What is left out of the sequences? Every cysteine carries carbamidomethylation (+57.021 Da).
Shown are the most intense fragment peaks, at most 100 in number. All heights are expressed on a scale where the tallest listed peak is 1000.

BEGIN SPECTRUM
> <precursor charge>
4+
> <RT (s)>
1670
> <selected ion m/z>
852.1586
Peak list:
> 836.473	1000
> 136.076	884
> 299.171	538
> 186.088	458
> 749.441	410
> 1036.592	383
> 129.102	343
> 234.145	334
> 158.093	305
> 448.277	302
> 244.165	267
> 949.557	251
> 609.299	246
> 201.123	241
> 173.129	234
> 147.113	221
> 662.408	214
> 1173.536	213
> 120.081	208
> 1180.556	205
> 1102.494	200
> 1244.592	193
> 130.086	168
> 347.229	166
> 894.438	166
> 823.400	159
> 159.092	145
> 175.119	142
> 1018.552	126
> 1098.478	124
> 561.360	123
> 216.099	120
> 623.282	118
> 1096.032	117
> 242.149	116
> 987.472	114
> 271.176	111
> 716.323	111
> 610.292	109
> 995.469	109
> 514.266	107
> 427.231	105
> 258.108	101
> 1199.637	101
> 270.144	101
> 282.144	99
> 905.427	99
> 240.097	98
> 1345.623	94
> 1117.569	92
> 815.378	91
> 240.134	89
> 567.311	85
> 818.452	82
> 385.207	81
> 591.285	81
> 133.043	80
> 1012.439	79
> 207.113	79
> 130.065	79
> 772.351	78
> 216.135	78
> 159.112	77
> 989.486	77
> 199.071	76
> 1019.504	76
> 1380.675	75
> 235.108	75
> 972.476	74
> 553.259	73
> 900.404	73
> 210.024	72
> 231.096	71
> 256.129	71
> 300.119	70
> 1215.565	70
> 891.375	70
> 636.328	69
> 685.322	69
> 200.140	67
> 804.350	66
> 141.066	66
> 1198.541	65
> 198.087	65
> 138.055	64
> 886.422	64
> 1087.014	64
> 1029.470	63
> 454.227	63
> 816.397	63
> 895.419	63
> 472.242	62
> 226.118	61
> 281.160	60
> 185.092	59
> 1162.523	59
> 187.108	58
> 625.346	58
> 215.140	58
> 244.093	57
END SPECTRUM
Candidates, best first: {"NALQSGNSQESVTEQDSKDSTYSLSSTLTLSK": "very strong"}
Modifications: none | Molecular formula: C139H229N39O60 | Error: -0.4 ppm | Share of listed intensity explained: 61% | Cleavages seen: 18 of 31 | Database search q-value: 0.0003 | Neutral mass: 3404.605 Da | Termini: one end was not made by the enzyme | Residues whose order the peaks leave open: N1-A2, G6-N7, Q9-E10, S11-V12, T13-Y22
Fragment matches:
ion	m/z
y8	836.473
imm(Y)	136.076
b3	299.171
b2	186.088
y7	749.441
y10	1036.592
y1-H2O	129.102
y2	234.145
a2	158.093
y4	448.277
y9	949.557
internal-VT	201.123
internal-VT-CO	173.129
y1	147.113
y6	662.408
y23-H2O(2+)	1244.592
y1-NH3	130.086
y3	347.229
b11-H2O	1098.478
y5	561.360
internal-QS	216.099
y20(2+)	1096.032
internal-LQ	242.149
a3	271.176
b5	514.266
b4	427.231
internal-QE	258.108
b3-NH3	282.144
internal-QE-H2O	240.097
b10-NH3	1012.439
b8	772.351
y2-H2O	216.135
internal-SV-CO	159.112
y18-NH3(2+)	972.476
internal-TE	231.096
b12	1215.565
b7	685.322
b12-NH3	1198.541
internal-QS-H2O	198.087
b10	1029.470
b3-H2O	281.160
internal-SV	187.108
internal-TL	215.140
internal-QD	244.093

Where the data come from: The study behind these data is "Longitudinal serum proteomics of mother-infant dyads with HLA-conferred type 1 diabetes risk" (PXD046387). The sample originates from Homo sapiens. Sample details: material: cord blood serum; clinical group: HLA-conferred type 1 diabetes risk; time: birth. Protease: trypsin. Instrument used: Q Exactive HF. Fragmentation used: HCD.